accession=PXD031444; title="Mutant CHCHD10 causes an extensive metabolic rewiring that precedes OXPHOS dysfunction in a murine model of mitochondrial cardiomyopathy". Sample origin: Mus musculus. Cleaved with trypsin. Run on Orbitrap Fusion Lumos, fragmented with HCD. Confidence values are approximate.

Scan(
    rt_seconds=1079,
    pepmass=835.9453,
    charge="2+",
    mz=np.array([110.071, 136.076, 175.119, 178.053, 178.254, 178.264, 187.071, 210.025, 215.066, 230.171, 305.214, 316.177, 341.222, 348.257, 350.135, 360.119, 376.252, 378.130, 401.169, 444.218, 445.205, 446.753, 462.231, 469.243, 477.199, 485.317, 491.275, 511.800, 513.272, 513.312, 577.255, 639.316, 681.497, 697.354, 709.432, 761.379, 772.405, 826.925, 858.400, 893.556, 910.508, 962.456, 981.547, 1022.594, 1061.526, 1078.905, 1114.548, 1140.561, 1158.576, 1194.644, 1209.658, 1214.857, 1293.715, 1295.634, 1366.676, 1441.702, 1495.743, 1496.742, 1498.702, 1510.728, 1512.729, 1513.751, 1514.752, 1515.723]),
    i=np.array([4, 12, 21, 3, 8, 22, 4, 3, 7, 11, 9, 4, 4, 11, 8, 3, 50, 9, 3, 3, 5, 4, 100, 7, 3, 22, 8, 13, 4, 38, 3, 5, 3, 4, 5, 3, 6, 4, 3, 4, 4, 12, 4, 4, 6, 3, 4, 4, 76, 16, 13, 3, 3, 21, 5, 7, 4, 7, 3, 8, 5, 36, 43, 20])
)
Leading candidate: (+304.21)-AHPVSNAIDGTER
P(correct): 0.99
Modifications: a TMTpro tag on the N-terminus | Chemical formula: C64[13C]7H116N20[15N]2O24 | Precursor mass error: +3.1 ppm | Bond coverage: 9 of 12 | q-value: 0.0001 | Protein: Laminin subunit alpha-5 (Lama5, Q61001) | Position in protein: 119-131 | Species: Mus musculus
Fragment annotation: H immonium = 110.071, y1 = 175.119, tag ion = 305.214, a1 = 348.257, b1 = 376.252, y4-H2O = 444.218, y4-NH3 = 445.205, b6-H2O++ = 446.753, y4 = 462.231, internal-PVSNA = 469.243, a2 = 485.317, b7++ = 491.275, b2 = 513.312, y5 = 577.255, y12-H2O++ = 639.316, b4 = 709.432, y7 = 761.379, y8-NH3 = 858.400, b6 = 910.508, y9 = 962.456, b7 = 981.547, y10 = 1061.526, y11-H2O = 1140.561, y11 = 1158.576, b9 = 1209.658, y12 = 1295.634